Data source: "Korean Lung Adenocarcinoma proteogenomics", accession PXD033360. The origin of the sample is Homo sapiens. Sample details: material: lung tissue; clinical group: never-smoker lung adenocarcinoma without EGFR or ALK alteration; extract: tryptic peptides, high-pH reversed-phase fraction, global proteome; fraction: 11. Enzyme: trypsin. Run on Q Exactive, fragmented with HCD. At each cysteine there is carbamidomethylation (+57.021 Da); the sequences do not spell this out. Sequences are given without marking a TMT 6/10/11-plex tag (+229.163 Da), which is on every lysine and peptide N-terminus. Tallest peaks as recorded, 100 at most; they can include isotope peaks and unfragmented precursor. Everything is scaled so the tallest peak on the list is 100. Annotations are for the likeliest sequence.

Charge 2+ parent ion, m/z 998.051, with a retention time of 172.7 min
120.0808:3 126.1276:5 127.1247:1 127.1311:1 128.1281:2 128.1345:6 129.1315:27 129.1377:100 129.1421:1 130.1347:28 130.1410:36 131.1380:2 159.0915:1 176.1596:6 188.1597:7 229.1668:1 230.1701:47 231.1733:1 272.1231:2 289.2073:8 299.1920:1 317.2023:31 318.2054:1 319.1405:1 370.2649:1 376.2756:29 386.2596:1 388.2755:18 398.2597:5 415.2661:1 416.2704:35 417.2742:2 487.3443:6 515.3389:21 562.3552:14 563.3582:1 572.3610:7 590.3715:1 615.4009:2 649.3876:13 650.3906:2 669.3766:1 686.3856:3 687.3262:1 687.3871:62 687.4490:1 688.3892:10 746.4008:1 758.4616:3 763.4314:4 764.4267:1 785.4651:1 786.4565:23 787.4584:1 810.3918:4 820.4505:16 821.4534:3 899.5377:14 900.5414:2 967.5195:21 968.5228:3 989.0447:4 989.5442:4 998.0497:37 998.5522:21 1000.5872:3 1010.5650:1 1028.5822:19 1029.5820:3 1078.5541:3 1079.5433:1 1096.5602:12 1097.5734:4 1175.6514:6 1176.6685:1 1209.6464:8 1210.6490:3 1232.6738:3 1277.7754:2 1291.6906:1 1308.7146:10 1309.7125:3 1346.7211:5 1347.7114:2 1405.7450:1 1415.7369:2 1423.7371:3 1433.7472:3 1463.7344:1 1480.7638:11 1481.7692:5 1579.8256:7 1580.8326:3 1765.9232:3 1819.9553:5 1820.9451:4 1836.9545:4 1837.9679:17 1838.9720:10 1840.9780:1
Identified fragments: 376.28 (y1); 562.36 (y2); 649.39 (y3); 763.43 (y4); 820.45 (y5); 967.52 (y6); 1096.56 (y7); 1209.65 (y8); 1308.71 (y9); 1423.74 (y10); 1480.76 (y11); 1579.83 (y12); 317.20 (b1); 416.27 (b2); 515.34 (b3); 572.36 (b4); 687.39 (b5); 786.46 (b6); 899.54 (b7); 1028.58 (b8); 1175.65 (b9); 1232.67 (b10); 1346.72 (b11); 1433.75 (b12); 746.40 (y4-NH3); 1078.55 (y7-H2O); 1079.54 (y7-NH3); 1291.69 (y9-NH3); 1463.73 (y11-NH3); 398.26 (b2-H2O); 669.38 (b5-H2O); 1010.57 (b8-H2O); 1415.74 (b12-H2O); 289.21 (a1); 388.28 (a2); 487.34 (a3); 758.46 (a6); 1000.59 (a8); 1405.75 (a12); 989.04 (p-H2O(2+)); 998.05 (p(2+)); 272.12 (int(VGD)); 319.14 (int(FGN)); 120.08 (Imm-F); 159.09 (Imm-W); 230.17 (whole tag); 126.13 (reporter ion); 127.12 (reporter ion); 127.13 (reporter ion); 128.13 (reporter ion); 128.13 (reporter ion); 129.13 (reporter ion); 129.14 (reporter ion); 129.14 (reporter ion); 130.13 (reporter ion); 130.14 (reporter ion); 131.14 (reporter ion); 231.17 (whole tag+i); 318.21 (b1+i); 417.27 (b2+i); 563.36 (y2+i); 650.39 (y3+i); 688.39 (b5+i); 787.46 (b6+i); 821.45 (y5+i); 900.54 (b7+i); 968.52 (y6+i); 989.54 (p-H2O(2+)+i); 998.55 (p(2+)+i); 1029.58 (b8+i); 1210.65 (y8+i); 1309.71 (y9+i); 1481.77 (y11+i); 1580.83 (y12+i)
Peptide candidates: {"SVVGDVLEFGNSWK": "99%"}
Mods: only the fixed ones
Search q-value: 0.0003
Residues whose order the peaks leave open: none